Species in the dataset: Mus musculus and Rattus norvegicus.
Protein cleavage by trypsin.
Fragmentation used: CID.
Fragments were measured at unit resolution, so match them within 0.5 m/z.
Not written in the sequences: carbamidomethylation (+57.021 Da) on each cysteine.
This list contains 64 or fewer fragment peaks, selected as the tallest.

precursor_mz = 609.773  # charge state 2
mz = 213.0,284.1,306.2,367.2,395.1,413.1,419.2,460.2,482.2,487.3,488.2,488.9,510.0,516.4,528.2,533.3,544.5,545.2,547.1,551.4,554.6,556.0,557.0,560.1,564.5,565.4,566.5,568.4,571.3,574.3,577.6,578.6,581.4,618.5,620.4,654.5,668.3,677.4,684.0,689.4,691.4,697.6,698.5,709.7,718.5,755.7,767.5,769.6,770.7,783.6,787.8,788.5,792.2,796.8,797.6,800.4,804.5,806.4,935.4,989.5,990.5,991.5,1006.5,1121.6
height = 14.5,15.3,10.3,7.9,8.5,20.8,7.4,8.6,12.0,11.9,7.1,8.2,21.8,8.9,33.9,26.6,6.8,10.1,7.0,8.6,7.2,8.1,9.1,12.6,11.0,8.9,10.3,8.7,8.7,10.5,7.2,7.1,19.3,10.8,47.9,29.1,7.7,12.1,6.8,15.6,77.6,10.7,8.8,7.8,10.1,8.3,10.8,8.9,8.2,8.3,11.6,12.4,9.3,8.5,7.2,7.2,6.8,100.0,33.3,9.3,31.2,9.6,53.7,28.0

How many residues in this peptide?
Length: 11 residues.

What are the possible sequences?
PDAEDASNIMR (99%)

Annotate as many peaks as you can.
306.2 → y2
419.2 → y3
533.3 → y4
620.4 → y5
691.4 → y6
806.4 → y7
935.4 → y8
1006.5 → y9
1121.6 → y10
213.0 → b2
284.1 → b3
413.1 → b4
528.2 → b5
800.4 → b8
989.5 → y9-NH3
395.1 → b4-H2O
668.3 → b7-H2O
571.3 → a6

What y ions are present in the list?
y2, y3, y4, y5, y6, y7, y8, y9 and y10.

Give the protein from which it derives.
Calcium-activated potassium channel subunit alpha-1 (Kcnma1, Q08460, Mus musculus), residues 498 to 508 (shared; other genes: 2).

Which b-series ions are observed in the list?
b2, b3, b4, b5 and b8.